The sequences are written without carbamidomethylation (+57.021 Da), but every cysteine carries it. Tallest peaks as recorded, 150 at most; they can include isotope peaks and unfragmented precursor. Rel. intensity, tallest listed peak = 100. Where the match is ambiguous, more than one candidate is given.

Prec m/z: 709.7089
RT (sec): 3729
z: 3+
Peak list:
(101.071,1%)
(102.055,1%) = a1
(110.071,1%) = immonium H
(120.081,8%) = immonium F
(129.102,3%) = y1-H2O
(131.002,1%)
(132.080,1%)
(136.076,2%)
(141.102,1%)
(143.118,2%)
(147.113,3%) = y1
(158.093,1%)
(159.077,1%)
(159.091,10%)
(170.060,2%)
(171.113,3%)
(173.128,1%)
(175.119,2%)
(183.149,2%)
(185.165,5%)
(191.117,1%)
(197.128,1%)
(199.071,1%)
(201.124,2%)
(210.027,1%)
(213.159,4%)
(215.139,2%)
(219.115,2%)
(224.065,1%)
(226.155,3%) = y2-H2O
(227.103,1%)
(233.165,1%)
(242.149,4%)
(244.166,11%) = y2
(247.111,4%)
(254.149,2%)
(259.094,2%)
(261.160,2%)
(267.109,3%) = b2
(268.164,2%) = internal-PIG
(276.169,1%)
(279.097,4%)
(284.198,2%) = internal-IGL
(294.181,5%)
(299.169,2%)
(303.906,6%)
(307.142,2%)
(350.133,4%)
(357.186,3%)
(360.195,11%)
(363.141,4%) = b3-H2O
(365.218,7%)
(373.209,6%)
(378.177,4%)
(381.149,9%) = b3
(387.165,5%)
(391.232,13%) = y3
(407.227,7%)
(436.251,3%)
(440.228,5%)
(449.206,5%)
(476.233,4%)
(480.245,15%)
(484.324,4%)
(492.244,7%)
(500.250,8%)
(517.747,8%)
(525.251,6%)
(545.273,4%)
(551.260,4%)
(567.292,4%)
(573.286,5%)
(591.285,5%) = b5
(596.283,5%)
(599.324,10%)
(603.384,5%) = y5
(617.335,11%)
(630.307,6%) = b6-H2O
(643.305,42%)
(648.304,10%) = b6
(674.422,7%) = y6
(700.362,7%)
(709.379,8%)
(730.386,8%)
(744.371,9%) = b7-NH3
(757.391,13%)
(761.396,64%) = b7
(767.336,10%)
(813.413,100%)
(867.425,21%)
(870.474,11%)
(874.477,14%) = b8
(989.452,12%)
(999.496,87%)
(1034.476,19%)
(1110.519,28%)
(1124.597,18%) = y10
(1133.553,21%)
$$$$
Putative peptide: EHNPIGLLEESSFAVLFPK, 99%
Mass error: +0.0 ppm
From protein: KRR1 small subunit processome component (PPAR00522_LOCUS1921, A0A7S0UKS7)
Neutral mass: 2126.105 Da

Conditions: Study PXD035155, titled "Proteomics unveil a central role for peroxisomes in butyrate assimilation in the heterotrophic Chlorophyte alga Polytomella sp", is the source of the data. The sample analysed here came from Polytomella sp. SAG 198.80. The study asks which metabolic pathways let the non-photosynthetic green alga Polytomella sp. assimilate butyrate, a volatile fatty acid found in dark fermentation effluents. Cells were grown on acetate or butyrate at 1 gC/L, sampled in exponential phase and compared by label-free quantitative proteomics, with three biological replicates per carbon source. Recorded for this sample: strain: SAG 198.80; material: cells; medium: HAP medium with acetate (1 gC/L); time: exponential growth phase. Protein cleavage by trypsin. Recorded on Q Exactive HF.